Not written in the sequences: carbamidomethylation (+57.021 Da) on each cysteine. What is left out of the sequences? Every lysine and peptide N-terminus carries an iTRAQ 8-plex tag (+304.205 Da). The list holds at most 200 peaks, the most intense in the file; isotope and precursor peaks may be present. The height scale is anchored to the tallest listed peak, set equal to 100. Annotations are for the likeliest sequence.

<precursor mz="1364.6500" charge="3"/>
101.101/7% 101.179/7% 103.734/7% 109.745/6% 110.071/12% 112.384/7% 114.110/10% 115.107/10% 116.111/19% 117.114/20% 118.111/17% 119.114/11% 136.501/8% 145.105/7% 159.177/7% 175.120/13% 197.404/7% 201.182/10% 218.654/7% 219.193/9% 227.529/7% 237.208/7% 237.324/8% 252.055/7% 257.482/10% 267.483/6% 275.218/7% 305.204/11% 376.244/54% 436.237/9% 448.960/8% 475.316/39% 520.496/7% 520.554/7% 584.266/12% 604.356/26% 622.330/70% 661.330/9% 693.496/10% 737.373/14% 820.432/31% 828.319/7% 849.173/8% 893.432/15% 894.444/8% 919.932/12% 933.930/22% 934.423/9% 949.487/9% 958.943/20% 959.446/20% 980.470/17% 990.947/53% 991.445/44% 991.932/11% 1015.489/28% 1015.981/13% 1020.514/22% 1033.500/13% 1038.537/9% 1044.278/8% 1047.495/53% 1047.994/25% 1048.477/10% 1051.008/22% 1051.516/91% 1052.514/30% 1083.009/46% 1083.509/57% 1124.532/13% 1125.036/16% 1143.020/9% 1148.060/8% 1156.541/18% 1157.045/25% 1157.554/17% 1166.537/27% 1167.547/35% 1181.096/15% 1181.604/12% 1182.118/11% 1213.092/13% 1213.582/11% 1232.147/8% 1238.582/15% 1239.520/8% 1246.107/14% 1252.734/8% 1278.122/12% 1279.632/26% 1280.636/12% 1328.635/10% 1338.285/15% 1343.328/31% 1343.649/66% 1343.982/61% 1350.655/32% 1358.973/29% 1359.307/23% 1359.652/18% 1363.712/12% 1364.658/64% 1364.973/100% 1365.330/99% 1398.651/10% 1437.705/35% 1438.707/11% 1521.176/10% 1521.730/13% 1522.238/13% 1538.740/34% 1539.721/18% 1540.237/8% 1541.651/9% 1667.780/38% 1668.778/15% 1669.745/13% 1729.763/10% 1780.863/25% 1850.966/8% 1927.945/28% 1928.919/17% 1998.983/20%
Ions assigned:
y1 +R 175.120
y5 622.330
y8 +GVD 893.432
y9 +S 980.470
y10 +A 1051.516
y11 +D 1166.537
y12 +L 1279.632
y13 +A 1350.655
y14 +S 1437.705
y15 +T 1538.740
y16 +E 1667.780
y17 +I 1780.863
y18 +F 1927.945
y19 +A 1998.983
y23++ 1246.107
b1 +A 376.244
b2 +V 475.316
b3 +E 604.356
b5 +TD 820.432
b6 +E 949.487
b7 +A 1020.514
b8 +M(ox) 1167.547
b9 +A 1238.582
b13 1729.763
b14++ +H 933.930
b15++ +N 990.947
b16++ +L 1047.495
b17++ +A 1083.009
b18++ +F 1156.541
b19++ +I 1213.092
y10-H2O 1033.500
y15-NH3 1521.730
b23-NH3++ 1398.651
precursor-NH3+++ 1358.973
precursor+++ 1364.658
H immonium 110.071
reporter 114.110
reporter 115.107
reporter 116.111
reporter 117.114
reporter 118.111
reporter 119.114
b15++ 13C 991.445
b16++ 13C 1047.994
y10 13C 1052.514
b17++ 13C 1083.509
b18++ 13C 1157.045
b18++ 13C2 1157.554
y12 13C 1280.636
precursor-NH3+++ 13C 1359.307
precursor-NH3+++ 13C2 1359.652
y14 13C 1438.707
y16 13C 1668.778
Possible sequences:
* AVETDEAM(ox)AFSEQHNLAFIETSALDASGVDTAFQR (confidence 99%)
Theoretical neutral mass: 4090.9373 Da
Mass error: -2.2 ppm
Share of listed intensity explained: 58%
Bond coverage: 26 of 34
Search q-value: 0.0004
Protein: Uncharacterized protein (PTTT1_LOCUS17325, A0A8J9X3R6)
Neutral mass: 4090.928 Da

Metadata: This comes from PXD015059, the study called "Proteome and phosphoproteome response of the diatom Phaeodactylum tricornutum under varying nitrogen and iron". Biological source: Phaeodactylum tricornutum. The digest was prepared with trypsin. The spectra were recorded on LTQ Orbitrap Velos.